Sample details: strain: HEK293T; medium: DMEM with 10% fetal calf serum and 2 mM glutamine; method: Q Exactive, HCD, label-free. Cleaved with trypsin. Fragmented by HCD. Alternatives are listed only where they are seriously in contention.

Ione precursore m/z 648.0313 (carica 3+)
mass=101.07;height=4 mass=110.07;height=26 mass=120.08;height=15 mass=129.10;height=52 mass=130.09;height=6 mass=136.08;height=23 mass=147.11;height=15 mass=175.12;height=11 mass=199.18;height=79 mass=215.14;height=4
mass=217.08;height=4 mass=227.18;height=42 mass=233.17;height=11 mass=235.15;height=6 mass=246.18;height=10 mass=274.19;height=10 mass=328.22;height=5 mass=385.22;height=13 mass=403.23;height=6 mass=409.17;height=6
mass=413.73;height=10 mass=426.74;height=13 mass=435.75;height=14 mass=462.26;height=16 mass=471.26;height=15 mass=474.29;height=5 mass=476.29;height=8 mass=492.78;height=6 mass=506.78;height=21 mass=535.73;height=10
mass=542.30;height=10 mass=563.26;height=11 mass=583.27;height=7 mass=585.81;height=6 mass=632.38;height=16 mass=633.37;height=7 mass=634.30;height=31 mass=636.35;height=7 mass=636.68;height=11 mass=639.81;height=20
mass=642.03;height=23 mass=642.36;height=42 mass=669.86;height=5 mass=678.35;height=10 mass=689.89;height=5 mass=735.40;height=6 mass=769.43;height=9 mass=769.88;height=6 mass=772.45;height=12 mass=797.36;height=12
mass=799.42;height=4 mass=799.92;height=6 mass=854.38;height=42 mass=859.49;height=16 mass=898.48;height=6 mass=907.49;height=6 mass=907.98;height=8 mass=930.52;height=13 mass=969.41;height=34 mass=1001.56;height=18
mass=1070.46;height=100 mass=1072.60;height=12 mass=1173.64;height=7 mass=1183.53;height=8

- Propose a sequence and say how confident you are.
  {"KGYGLLHTAAASGQIEVVK": 0.99}

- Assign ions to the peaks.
  101.07 [Q immonium]; 110.07 [H immonium]; 129.10 [y1-H2O]; 130.09 [y1-NH3]; 136.08 [Y immonium]; 147.11 [y1]; 246.18 [y2]; 328.22 [y3-NH3]; 385.22 [b7++]; 426.74 [b8-H2O++]; 435.75 [b8++]; 462.26 [b9-H2O++]; 471.26 [b9++]; 474.29 [y4]; 506.78 [b10++]; 542.30 [b11++]; 585.81 [b12++]; 632.38 [b6]; 642.03 [parent-H2O+++]; 642.36 [parent-NH3+++]; 678.35 [b14++]; 769.43 [b7]; 772.45 [y7]; 799.42 [b16++]; 799.92 [b16++ isotope]; 859.49 [y8]; 898.48 [b18++]; 907.49 [y18++]; 930.52 [y9]; 1001.56 [y10]; 1072.60 [y11]; 1173.64 [y12]

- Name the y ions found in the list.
  y1, y2, y4, y7, y8, y9, y10, y11, y12 and y18.